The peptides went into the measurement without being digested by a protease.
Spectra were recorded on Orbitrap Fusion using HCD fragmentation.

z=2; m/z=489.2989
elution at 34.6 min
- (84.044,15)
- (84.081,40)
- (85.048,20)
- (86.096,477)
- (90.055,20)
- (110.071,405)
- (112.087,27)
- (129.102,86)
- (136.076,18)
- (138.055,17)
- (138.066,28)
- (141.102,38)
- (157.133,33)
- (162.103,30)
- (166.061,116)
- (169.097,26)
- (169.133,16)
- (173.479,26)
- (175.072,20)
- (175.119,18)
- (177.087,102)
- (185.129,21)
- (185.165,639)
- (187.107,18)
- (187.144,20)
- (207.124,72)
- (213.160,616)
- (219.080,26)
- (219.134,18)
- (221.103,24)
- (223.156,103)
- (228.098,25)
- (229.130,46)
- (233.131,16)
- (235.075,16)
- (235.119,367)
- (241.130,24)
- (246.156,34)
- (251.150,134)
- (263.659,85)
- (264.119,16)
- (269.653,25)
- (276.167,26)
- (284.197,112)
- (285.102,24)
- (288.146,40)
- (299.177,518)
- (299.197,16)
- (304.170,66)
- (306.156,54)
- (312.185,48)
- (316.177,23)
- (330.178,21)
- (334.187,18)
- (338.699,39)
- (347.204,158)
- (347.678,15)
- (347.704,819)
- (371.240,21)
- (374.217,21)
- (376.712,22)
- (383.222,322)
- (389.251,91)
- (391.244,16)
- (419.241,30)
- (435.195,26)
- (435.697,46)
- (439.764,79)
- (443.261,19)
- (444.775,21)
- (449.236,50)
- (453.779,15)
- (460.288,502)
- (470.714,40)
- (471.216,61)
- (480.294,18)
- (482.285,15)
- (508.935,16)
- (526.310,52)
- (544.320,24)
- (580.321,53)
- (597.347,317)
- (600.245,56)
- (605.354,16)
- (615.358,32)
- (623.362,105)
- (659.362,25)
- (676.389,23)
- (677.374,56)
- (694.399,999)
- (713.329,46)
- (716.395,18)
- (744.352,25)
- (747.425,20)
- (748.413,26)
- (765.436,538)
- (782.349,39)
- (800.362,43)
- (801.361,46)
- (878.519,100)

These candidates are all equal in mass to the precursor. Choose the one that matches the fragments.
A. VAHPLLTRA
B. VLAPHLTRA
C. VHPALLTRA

Which one? B, VLAPHLTRA. The b and y ion matches total 7 for A, 15 for B and 9 for C.

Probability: 99%
Explained peaks: 694.399 y6, 347.704 y6²⁺, 185.165 a2, 213.160 b2, 765.436 y7, 299.177 y5²⁺, 460.288 y4, 86.096 L/I immonium, 110.071 H immonium, 235.119 int. PH, 383.222 y7²⁺, 597.347 y5, 347.204 y3, 251.150 int. HL, 284.197 b3, 223.156 int. HL-CO, 878.519 y8, 439.764 y8²⁺, 207.124 int. PH-CO, 677.374 y6-NH3, 306.156 int. APH, 580.321 y5-NH3, 229.130 y2-NH3, 338.699 y6-H2O²⁺, 141.102 int. AP-CO, 246.156 y2, 157.133 int. LA-CO, 419.241 int. LAPH, 112.087 R-NH3 immonium, 748.413 y7-NH3, 169.097 int. AP, 676.389 y6-H2O, 374.217 y7-H2O²⁺, 444.775 b8²⁺, 185.129 int. LA, 330.178 y3-NH3, 371.240 int. LTR, 747.425 y7-H2O, 90.055 y1, 443.261 y4-NH3, 480.294 precursor-H2O²⁺, 605.354 int. PHLTR